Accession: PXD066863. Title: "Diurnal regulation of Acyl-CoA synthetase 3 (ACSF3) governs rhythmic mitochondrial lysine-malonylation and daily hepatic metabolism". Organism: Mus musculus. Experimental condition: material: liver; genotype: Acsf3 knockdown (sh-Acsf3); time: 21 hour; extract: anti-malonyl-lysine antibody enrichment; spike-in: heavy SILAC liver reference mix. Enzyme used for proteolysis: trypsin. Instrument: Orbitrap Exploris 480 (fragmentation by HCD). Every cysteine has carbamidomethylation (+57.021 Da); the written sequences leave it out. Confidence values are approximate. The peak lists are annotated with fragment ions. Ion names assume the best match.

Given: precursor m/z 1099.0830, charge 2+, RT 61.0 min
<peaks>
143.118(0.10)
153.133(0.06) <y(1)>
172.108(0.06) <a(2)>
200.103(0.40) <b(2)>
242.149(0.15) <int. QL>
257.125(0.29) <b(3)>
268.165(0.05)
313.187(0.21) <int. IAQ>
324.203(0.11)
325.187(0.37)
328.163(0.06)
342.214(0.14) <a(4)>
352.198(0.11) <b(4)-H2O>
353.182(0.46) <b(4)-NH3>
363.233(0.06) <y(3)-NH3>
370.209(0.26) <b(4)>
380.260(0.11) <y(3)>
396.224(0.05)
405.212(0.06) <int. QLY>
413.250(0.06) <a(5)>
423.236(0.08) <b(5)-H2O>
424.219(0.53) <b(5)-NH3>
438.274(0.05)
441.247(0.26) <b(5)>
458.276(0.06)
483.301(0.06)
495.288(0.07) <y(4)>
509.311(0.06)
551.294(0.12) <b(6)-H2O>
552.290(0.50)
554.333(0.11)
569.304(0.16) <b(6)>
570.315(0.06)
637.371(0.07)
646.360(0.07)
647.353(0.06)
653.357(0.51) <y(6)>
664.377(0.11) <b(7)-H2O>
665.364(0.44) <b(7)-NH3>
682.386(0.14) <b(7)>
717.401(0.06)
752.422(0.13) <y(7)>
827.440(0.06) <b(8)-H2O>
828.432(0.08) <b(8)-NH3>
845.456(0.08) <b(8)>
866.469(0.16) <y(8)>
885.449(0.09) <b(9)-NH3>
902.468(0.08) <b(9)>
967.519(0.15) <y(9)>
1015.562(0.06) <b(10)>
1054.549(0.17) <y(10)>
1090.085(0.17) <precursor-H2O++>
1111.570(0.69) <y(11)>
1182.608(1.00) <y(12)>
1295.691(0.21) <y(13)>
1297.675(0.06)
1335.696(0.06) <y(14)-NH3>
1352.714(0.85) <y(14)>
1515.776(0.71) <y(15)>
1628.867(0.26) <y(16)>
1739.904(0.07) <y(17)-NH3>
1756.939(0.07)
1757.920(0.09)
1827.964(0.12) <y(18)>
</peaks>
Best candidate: QAGIAQLYGIAGSTNVTGDQVK(+6.02)
Estimated confidence: 99%
Theoretical neutral mass: 2196.1482 Da; Intensity explained: 83%; Backbone bonds with an ion: 18 of 21; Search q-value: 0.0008; Protein: Fructose-1,6-bisphosphatase 1 (Fbp1, Q9QXD6); Position in protein: 51-72; Protein's organism: Mus musculus; Observed mass: 2196.151 Da